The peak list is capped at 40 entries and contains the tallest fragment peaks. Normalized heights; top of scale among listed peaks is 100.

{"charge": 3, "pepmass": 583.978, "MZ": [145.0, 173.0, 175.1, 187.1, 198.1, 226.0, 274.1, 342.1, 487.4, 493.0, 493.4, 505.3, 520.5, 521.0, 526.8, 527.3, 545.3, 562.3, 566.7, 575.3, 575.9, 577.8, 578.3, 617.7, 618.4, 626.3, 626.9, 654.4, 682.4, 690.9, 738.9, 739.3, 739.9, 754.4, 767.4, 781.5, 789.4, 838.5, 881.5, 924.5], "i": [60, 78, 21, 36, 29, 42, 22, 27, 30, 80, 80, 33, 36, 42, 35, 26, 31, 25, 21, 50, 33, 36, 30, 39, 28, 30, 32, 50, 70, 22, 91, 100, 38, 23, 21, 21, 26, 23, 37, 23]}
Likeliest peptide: TATPQQAQE(+14.02)VHEKLR
Match probability: 90%
PTMs: methylation on E9; Elemental formula: C74H124N24O25; Theoretical neutral mass: 1748.9169 Da; Explained intensity: 44%; Taxon: Homo sapiens; Residues whose order the peaks leave open: T1-A2, A7-Q8, E12-L14
Ions assigned:
145.0: a2+
173.0: b2+
175.1: y1+
274.1: b3+
342.1: y5++
493.0: y12+++
526.8: y8++ or y13+++
545.3: y4+
562.3: y9++
578.3: p-H2O+++
626.3: y10++
682.4: y5+
690.9: y11++
739.3: y12++
781.5: y6+
789.4: y13++
924.5: y7+

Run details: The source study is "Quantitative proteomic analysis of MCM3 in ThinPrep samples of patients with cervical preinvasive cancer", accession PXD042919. In terms of species, the sample is from Homo sapiens. Conditions of this sample: material: cervical cytology cells (ThinPrep liquid-based sample); method: Orbitrap Fusion, DDA. enzyme=trypsin. Fragment m/z values are accurate only to about 0.5.